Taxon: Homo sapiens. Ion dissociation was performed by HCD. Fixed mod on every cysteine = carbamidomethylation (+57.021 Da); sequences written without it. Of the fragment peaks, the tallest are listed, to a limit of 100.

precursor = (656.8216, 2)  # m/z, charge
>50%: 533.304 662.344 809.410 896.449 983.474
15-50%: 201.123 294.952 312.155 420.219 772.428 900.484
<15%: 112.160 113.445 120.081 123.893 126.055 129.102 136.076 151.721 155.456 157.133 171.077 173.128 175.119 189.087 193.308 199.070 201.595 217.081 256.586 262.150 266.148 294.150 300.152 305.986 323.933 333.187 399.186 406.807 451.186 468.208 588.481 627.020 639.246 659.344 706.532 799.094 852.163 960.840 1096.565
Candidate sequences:
  ESLSSFELSASR | 99%
Mods: none; Calculated mass: 1311.6307 Da; Precursor mass error: -1.5 ppm; Matched intensity: 70%; Cleavages seen: 10 of 11; Protein match: MORC family CW-type zinc finger protein 1 (MORC1, Q86VD1); Location: 607-618; Residues whose order the peaks leave open: E1-S2
Annotated peaks: F immonium 120.081, SL-CO internal 173.128, y1 175.119, a2 189.087, b2-H2O 199.070, SL internal 201.123, b2 217.081, y2 262.150, b3-H2O 312.155, y3 333.187, b4-H2O 399.186, y4 420.219, y5 533.304, y6 662.344, y7 809.410, y8 896.449, y9 983.474, y10 1096.565